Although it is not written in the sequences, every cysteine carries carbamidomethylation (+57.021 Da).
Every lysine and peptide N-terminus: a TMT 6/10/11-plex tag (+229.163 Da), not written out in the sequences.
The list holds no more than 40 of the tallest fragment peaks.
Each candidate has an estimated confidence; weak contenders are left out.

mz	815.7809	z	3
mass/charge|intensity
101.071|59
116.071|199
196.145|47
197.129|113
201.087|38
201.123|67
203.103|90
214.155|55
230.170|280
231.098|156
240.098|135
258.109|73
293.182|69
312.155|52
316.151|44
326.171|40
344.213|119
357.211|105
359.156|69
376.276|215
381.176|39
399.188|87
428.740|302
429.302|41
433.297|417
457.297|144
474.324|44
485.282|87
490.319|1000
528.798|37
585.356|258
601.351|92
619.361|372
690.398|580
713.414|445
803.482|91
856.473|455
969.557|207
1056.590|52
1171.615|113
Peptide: NLQQE[+14.0157]ISDLTEQIAEGGK, probability 90%
Monoisotopic mass: 2444.3164 Da | Cleavages seen: 14 of 17 | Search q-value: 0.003 | Measured neutral mass: 2444.321 Da | Stretches of unproven order: L9-Q12
Peak assignments:
* 376.28 = y1
* 433.30 = y2
* 490.32 = y3
* 619.36 = y4
* 690.40 = y5
* 803.48 = y6
* 344.21 = b1
* 457.30 = b2
* 585.36 = b3
* 713.41 = b4
* 856.47 = b5
* 969.56 = b6
* 1056.59 = b7
* 1171.62 = b8
* 601.35 = y4-H2O
* 429.30 = a2
* 201.09 = int. AE
* 201.12 = int. IS
* 203.10 = int. TE-CO
* 231.10 = int. TE
* 240.10 = int. EQ-H2O
* 258.11 = int. EQ
* 316.15 = int. ISD
* 359.16 = int. TEQ
* 101.07 = imm. Q
* 230.17 = intact tag

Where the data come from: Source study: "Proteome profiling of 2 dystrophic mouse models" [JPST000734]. Origin (species): Mus musculus. Experimental condition: strain: C57BL/6 background; material: tibialis anterior muscle; health: mixed: healthy and Duchenne muscular dystrophy models; time: 16 weeks of age; multiplexed genotypes: wild type, mdx, mdx52 (3 mice each); fraction: IEF fraction 29. Peptides were produced with trypsin as the protease. The mass spectrometer used was Q Exactive, with HCD as the fragmentation method.